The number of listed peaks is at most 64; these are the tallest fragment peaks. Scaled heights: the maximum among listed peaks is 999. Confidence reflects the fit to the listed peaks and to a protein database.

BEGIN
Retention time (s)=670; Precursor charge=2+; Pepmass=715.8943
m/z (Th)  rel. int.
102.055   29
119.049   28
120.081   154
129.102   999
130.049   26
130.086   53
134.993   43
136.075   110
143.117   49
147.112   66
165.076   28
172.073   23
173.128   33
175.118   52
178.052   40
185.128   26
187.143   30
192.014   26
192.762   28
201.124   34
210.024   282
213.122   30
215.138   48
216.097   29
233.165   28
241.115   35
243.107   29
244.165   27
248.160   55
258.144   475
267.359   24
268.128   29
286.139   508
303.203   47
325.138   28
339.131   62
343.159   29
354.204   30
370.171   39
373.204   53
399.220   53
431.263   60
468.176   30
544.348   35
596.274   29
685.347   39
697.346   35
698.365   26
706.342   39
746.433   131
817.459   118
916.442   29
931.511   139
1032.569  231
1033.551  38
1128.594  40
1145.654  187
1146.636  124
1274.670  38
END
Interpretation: [+57.0215]-VELTNATTIQGVK
ID confidence: toss-up, 60%
Not ruled out: VE[+57.0215]LTNATTIQGVK - long shot, 30%
Positional isomers that this scan does not fully resolve.
Protein match: Bifunctional purine biosynthesis protein purH (purH, Q86L14); Organism: Dictyostelium discoideum
Ions assigned (top candidate):
102.055 → imm(E)
129.102 → a1+
130.086 → y1-NH3+
147.112 → y1+
187.143 → internal LT-CO
215.138 → internal LT
216.097 → internal TN
258.144 → a2+
268.128 → b2-H2O+
286.139 → b2+
303.203 → y3+
399.220 → b3+
431.263 → y4+
544.348 → y5+
685.347 → b6+
746.433 → y7+
931.511 → y9+
1032.569 → y10+
1128.594 → b10+
1145.654 → y11+
1274.670 → y12+

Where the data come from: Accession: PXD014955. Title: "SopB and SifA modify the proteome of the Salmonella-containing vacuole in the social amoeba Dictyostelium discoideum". The study covers Dictyostelium discoideum and Salmonella enterica subsp. enterica serovar Typhimurium str. 14028S. Sample conditions: fraction: gel slice 5. The proteins underwent trypsin digestion. The instrument was Q Exactive, and the fragmentation method was HCD.